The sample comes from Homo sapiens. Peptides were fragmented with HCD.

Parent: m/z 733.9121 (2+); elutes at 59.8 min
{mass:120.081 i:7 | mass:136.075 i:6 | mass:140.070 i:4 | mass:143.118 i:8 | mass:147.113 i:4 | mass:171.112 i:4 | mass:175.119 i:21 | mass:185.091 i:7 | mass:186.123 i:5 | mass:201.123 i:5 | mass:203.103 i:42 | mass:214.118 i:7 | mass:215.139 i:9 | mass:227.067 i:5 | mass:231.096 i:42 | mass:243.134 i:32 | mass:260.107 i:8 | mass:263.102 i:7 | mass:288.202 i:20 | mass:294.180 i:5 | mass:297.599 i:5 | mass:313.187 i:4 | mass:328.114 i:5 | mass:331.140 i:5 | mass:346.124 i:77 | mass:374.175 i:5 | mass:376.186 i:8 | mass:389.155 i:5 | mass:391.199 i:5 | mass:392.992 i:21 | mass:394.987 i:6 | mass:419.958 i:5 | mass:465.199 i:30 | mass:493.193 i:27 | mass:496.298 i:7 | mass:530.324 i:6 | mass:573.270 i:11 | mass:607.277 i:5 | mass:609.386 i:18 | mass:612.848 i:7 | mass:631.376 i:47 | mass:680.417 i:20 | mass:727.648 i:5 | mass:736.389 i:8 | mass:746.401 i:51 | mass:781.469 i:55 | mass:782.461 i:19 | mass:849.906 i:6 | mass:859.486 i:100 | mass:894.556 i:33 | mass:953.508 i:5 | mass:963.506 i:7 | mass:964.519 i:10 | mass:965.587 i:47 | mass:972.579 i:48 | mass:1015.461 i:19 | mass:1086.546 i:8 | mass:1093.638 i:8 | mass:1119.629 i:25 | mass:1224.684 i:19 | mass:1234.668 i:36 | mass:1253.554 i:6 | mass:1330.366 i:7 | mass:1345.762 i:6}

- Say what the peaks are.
  175.119 y1; 288.202 y2; 496.298 y4; 609.386 y5; 680.417 y6; 781.469 y7; 894.556 y8; 965.587 y9; 1093.638 y10; 1224.684 y11; 612.848 y11(2+); 243.134 b2; 374.175 b3; 573.270 b5; 953.508 b9-H2O; 215.139 a2; 313.187 internal QAI

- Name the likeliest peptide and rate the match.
  IEMQAITALAHLR [99%]
Looks chimeric with: TEDFIIDTLELR (2+), giving 231.096 b2; 346.124 b3; 493.193 b4; 631.376 y5; 746.401 y6; 859.486 y7; 1234.668 y10